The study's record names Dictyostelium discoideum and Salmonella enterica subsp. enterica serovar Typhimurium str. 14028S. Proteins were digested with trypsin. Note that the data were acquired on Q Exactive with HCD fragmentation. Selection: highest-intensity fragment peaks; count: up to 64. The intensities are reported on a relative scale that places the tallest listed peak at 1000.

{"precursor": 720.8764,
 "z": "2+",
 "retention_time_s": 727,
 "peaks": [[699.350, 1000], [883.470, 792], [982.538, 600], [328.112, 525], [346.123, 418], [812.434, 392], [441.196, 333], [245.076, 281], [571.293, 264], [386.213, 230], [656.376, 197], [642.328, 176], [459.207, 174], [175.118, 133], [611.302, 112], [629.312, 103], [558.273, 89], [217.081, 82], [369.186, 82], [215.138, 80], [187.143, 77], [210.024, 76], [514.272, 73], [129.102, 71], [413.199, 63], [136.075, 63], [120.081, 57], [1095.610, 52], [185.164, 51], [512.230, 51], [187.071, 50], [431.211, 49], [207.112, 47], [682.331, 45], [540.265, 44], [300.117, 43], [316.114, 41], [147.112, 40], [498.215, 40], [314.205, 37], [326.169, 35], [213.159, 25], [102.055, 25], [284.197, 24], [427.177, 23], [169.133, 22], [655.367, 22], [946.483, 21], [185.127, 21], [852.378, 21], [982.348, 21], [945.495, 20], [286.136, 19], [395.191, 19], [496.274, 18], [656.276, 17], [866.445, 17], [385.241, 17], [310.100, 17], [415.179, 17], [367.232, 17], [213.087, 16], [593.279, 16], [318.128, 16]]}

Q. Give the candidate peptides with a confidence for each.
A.
  DETIVAIGAGQPNR: high, 99%

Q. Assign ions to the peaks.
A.
699.350	y7
883.470	y9
982.538	y10
328.112	b3-H2O
346.123	b3
812.434	y8
441.196	b4-H2O
245.076	b2
571.293	y5
386.213	y3
642.328	y6
459.207	b4
175.118	y1
611.302	b6-H2O
629.312	b6
558.273	b5
217.081	a2
369.186	y3-NH3
215.138	internal TI
187.143	internal TI-CO
514.272	y4
185.164	internal IV-CO
431.211	a4
540.265	b5-H2O
314.205	internal TIV
213.159	internal IV
102.055	immonium E
284.197	internal IVA
185.127	internal AI
866.445	y9-NH3
385.241	internal TIVA
318.128	a3